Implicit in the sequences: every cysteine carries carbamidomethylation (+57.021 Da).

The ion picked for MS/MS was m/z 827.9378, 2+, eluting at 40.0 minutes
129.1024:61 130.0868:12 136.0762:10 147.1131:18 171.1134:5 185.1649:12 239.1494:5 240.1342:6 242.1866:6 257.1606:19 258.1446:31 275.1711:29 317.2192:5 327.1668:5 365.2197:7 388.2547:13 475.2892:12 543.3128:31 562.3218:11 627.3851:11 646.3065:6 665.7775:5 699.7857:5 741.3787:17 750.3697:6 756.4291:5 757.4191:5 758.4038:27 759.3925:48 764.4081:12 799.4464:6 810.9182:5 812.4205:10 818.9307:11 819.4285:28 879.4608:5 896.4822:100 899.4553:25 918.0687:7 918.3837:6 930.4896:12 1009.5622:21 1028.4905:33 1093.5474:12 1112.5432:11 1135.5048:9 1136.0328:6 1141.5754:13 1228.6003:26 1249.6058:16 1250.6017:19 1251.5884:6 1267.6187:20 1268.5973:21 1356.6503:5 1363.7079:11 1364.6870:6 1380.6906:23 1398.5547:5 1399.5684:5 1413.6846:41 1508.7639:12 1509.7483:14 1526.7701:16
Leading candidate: KLGQSIESSYSSIQK (prob. 0.99)
Molecular formula: C71H119N19O26
Theoretical neutral mass: 1653.8574 Da
Precursor error: +2.2 ppm
Share of listed intensity explained: 57%
Bonds covered: 14 of 14
Precursor neutral mass: 1653.861 Da
Order not fixed by the main ion series: none
Fragment assignments: 129.1024 y1-H2O, 130.0868 y1-NH3, 136.0762 imm(Y), 147.1131 y1, 171.1134 int LG, 242.1866 b2, 257.1606 y2-H2O, 258.1446 y2-NH3, 275.1711 y2, 388.2547 y3, 475.2892 y4, 562.3218 y5, 627.3851 b6, 756.4291 b7, 812.4205 y7, 818.9307 parent-H2O^2+, 819.4285 parent-NH3^2+, 899.4553 y8, 930.4896 b9, 1028.4905 y9, 1093.5474 b10, 1141.5754 y10, 1228.6003 y11, 1249.6058 b12-H2O, 1250.6017 b12-NH3, 1267.6187 b12, 1356.6503 y12, 1380.6906 b13, 1413.6846 y13, 1508.7639 b14, 1509.7483 y14-NH3, 1526.7701 y14

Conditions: Species sampled: Homo sapiens. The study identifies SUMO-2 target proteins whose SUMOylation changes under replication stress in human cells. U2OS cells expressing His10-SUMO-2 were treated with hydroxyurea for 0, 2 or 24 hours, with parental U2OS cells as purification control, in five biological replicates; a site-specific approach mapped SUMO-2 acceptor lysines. Protein digestion was performed with trypsin. Fragmentation mode: HCD.